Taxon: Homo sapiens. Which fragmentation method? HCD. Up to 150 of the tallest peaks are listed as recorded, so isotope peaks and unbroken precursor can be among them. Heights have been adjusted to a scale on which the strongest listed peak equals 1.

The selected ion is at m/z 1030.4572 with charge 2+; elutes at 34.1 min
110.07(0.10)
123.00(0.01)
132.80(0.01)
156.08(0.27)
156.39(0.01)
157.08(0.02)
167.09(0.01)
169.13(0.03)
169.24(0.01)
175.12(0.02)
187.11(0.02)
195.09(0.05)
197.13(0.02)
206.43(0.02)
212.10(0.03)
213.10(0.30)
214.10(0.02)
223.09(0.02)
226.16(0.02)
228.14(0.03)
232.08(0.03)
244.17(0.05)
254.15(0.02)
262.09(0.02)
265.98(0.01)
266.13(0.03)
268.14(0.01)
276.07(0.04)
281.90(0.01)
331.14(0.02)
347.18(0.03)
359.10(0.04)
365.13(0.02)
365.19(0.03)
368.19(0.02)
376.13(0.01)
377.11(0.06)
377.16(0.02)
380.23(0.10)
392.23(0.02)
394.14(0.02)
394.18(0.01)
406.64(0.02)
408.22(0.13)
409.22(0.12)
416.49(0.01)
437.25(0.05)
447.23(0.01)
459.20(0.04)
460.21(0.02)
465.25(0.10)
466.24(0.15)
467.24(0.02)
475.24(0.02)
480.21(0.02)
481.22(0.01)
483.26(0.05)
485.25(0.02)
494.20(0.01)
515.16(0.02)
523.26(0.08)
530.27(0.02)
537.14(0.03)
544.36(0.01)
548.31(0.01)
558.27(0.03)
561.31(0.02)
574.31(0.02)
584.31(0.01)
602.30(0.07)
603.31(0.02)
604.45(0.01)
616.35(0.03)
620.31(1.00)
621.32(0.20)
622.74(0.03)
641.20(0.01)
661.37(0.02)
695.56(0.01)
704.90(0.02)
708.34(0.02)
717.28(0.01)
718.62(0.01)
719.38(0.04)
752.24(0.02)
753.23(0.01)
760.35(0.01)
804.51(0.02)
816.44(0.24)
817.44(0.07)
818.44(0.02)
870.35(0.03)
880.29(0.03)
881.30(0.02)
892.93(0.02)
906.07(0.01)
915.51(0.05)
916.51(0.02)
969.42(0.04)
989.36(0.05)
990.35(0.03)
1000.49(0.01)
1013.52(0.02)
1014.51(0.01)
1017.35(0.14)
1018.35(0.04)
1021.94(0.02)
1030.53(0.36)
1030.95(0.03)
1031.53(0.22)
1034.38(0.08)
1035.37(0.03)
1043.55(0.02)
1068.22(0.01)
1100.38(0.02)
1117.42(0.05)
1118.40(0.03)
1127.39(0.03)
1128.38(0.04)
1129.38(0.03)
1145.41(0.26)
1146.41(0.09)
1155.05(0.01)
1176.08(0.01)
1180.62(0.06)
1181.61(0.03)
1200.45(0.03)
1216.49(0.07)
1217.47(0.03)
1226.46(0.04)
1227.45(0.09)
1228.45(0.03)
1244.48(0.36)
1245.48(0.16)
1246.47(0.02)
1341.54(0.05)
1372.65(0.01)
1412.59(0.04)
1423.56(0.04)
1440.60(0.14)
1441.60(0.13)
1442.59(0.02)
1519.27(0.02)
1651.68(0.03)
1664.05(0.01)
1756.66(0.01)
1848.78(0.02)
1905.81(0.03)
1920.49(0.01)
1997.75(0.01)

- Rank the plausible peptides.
    C(+57.02)DTC(+57.02)SQQHQVPVPGGPVGH (secure)

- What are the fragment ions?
  110.07 immonium H, 156.08 y1, 157.08 y1 13C, 169.13 int VP-CO, 195.09 y2-H2O, 197.13 int VP, 212.10 int PGG, 213.10 y2, 214.10 y2 13C, 228.14 int QV, 254.15 int VPG, 262.09 int TC(+57.02), 266.13 int QH, 276.07 b2, 359.10 b3-H2O, 365.19 int HQV, 376.13 int C(+57.02)SQ, 377.11 b3, 394.18 int QQH, 408.22 int PVPGG, 409.22 y4, 465.25 int PGGPVG, 466.24 y5, 467.24 y5 13C, 481.22 int SQQH, 523.26 y6, 537.14 b4, 620.31 y7, 621.32 y7 13C, 622.74 b10 2+, 719.38 y8, 752.24 b6, 753.23 b6 13C, 816.44 y9, 817.44 y9 13C, 818.44 y9 13C2, 880.29 b7, 892.93 y17 2+, 915.51 y10, 916.51 y10 13C, 989.36 a8, 1017.35 b8, 1018.35 b8 13C, 1021.94 p-NH3 2+, 1117.42 a9, 1127.39 b9-H2O, 1128.38 b9-NH3, 1129.38 b9-NH3 13C, 1145.41 b9, 1146.41 b9 13C, 1180.62 y12, 1181.61 y12 13C, 1226.46 b10-H2O, 1227.45 b10-NH3, 1228.45 b10-NH3 13C, 1244.48 b10, 1245.48 b10 13C, 1341.54 b11, 1423.56 b12-NH3, 1440.60 b12, 1441.60 b12 13C, 1442.59 b12 13C2, 1651.68 b15

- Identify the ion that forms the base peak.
  The peak at m/z 620.31 is the ion y7, which here means the last 7 residues (PGGPVGH), charge 1+.